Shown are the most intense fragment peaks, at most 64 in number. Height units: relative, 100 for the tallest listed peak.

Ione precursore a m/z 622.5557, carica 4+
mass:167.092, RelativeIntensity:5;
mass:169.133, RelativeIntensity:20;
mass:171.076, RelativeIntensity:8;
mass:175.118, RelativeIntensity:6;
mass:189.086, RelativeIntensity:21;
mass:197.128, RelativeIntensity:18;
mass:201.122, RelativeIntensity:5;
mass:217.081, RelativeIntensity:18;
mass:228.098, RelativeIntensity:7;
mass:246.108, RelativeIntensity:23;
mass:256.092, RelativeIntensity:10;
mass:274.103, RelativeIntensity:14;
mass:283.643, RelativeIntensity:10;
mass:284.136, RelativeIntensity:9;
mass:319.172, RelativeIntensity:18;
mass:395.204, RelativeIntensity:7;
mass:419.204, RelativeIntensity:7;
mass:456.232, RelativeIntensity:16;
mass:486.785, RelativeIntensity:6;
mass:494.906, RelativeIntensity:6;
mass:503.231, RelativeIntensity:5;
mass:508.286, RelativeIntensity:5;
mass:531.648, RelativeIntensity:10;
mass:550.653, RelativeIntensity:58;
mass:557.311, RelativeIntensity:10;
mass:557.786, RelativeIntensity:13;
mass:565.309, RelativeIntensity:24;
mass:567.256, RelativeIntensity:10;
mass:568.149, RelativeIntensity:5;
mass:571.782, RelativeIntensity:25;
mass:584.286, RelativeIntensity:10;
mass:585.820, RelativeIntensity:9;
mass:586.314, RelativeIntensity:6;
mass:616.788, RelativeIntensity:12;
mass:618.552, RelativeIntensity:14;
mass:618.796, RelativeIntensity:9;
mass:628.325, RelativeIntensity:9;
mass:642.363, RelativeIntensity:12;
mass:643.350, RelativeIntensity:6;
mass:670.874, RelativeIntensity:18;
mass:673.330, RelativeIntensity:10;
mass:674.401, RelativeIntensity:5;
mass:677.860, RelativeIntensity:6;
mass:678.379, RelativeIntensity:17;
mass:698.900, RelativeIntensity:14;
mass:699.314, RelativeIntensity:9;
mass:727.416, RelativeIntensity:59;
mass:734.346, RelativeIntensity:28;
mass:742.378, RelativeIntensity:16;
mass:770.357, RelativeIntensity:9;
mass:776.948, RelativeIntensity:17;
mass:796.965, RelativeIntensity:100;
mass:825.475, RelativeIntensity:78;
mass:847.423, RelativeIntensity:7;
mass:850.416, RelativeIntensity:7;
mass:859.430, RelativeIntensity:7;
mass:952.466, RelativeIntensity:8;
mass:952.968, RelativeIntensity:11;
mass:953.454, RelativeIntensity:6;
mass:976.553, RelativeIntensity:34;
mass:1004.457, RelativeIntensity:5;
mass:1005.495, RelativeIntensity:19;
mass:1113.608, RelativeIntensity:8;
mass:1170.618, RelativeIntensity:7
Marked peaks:
175.118: y1
256.092: SAD-H2O internal
274.103: SAD internal
283.643: y5-H2O^2
284.136: y5-NH3^2
319.172: y3
419.204: b3
456.232: y4
494.906: y13^3
567.256: y10^2
571.782: b10^2
584.286: y5
616.788: y11^2
628.325: b11^2
673.330: y12^2
677.860: b12^2
699.314: y6
734.346: b6
742.378: b13^2
770.357: y7
847.423: b7
850.416: b15-H2O^2
859.430: b15^2
952.466: b17^2
952.968: b17^2+i
1004.457: y9
1005.495: b9
Proposed sequence: RFDLSDITGHIVEFSADQHGSR
Confidence: 0.99
Alternatives: none found
Precursor error: -0.1 ppm
Cleavages seen: 14 of 21
Precursor neutral mass: 2486.194 Da
Stretches of unproven order: R1-D3, L4-D6, T8-G9, F14-S15, G20-S21

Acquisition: The sample comes from Arabidopsis thaliana. Purified TPLATE complex crosslinked with DSSO in solution, reduced, alkylated, Trypsin/LysC digested; nanoLC on 50 cm μPAC C18 column, Orbitrap Fusion Lumos data-dependent acquisition with stepped HCD. Proteins were subjected to digestion with trypsin.